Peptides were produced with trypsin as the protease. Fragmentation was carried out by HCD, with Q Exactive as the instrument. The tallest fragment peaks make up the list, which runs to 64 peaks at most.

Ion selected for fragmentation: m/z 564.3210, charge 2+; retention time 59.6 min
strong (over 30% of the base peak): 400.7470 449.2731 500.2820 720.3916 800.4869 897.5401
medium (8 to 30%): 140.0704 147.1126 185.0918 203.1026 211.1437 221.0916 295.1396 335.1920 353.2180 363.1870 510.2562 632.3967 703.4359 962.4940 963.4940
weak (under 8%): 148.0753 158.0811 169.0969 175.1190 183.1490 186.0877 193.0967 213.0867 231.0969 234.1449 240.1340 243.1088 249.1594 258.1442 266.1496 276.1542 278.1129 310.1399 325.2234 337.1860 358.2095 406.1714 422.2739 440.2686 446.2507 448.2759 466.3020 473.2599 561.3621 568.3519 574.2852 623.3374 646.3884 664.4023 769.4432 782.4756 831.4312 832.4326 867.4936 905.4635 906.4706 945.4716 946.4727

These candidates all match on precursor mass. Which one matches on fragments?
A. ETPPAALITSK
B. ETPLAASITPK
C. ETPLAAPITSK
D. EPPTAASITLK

Answer: A, ETPPAALITSK. Number of matched b and y ions: 12 for A, 6 for B, 9 for C and 4 for D.

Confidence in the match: confident
Explained peaks: 147.1126: y1, 234.1449: y2, 335.1920: y3, 448.2759: y4, 561.3621: y5, 632.3967: y6, 703.4359: y7, 800.4869: y8, 400.7470: y8²⁺, 897.5401: y9, 449.2731: y9²⁺, 231.0969: b2, 782.4756: y8-H2O, 440.2686: y9-H2O²⁺, 213.0867: b2-H2O, 310.1399: b3-H2O, 203.1026: a2, 169.0969: int(PA), 240.1340: int(PAA), 266.1496: int(PPA), 337.1860: int(PPAA), 353.2180: int(PAAL), 466.3020: int(PAALI)
Looks chimeric with: YGGQPLFSEK (2+), giving 221.0916: b2, 276.1542: y2, 278.1129: b3, 363.1870: y3, 406.1714: b4, 510.2562: y4, 623.3374: y5, 720.3916: y6, 962.4940: y9